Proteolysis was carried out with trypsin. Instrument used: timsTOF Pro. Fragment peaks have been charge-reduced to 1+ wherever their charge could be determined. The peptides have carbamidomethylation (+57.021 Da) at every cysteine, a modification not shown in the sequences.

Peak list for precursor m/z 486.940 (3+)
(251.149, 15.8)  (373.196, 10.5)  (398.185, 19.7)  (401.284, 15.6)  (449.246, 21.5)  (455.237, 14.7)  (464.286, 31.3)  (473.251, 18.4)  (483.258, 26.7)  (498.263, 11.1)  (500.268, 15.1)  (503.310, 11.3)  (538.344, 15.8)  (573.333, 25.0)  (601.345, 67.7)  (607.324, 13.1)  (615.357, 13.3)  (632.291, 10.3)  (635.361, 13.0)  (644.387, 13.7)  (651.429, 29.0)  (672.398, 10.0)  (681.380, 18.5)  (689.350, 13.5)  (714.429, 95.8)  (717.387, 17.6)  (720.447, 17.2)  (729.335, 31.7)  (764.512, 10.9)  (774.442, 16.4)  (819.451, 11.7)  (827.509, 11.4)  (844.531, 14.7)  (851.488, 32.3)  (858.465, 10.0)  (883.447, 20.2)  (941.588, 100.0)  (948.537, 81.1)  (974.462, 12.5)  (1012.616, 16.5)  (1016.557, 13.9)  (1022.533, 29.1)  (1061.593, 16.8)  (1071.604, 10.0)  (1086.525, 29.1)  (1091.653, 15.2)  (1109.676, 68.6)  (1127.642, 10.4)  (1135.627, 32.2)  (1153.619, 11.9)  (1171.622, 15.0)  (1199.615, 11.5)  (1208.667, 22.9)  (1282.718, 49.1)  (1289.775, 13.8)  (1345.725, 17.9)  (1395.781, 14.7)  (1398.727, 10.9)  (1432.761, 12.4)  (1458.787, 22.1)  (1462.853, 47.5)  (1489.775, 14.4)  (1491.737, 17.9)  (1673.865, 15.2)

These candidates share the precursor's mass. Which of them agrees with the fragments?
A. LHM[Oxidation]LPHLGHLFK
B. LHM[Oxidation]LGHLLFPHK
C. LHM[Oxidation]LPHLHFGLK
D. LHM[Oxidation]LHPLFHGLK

Selected: C, LHM[Oxidation]LPHLHFGLK. Matched b and y ions per candidate: 10 for A, 5 for B, 13 for C and 10 for D.

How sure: near certain
Explained peaks: 251.149 is b(2), 373.196 is b(6)++, 398.185 is b(3), 449.246 is y(11)+++, 455.237 is internal-LHFG, 464.286 is y(4), 498.263 is b(8)++, 601.345 is y(5), 681.380 is b(6)-CH4SO, 689.350 is internal-PHLHFG, 714.429 is y(6), 851.488 is y(7), 858.465 is b(7), 948.537 is y(8), 1171.622 is a(10), 1199.615 is b(10), 1208.667 is y(10), 1345.725 is y(11)